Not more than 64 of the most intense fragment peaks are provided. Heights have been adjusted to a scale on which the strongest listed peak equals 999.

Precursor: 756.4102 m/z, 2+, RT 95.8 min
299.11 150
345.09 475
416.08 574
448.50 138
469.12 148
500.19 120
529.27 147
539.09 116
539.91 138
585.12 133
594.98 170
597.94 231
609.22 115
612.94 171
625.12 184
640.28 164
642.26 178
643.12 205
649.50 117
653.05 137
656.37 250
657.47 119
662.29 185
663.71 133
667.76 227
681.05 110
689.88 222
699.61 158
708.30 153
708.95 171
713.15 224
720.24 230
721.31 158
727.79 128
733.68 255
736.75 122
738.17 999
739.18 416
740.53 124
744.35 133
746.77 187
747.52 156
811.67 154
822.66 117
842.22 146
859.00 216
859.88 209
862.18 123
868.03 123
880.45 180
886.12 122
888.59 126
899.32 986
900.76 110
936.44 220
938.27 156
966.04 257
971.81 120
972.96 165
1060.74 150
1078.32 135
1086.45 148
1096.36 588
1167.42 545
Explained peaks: y(9)+ (899.32), b(10)+ (1096.36), y(4)+ (416.08), b(11)+ (1167.42), y(3)+ (345.09), y(7)+ (713.15), y(6)+ (642.26), y(5)+ (529.27), y(8)+ or a(8)+ (842.22), b(10)-H2O+ (1078.32), a(5)+ (585.12), b(4)+ (500.19)
Plausible peptides:
* LGC(nem)TLGEALLAPTK - 0.99
Calculated mass: 1510.8065 Da
Precursor error: -0.4 ppm
Cleavages seen: 7 of 13
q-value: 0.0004
Neutral mass: 1510.806 Da
Order taken from the database: L1-T4, G6-E7, P12-K14

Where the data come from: Protease: trypsin. Mass spectrometer Orbitrap Fusion Lumos, fragmentation CID. Low-resolution MS/MS; allow 0.5 m/z on fragment masses.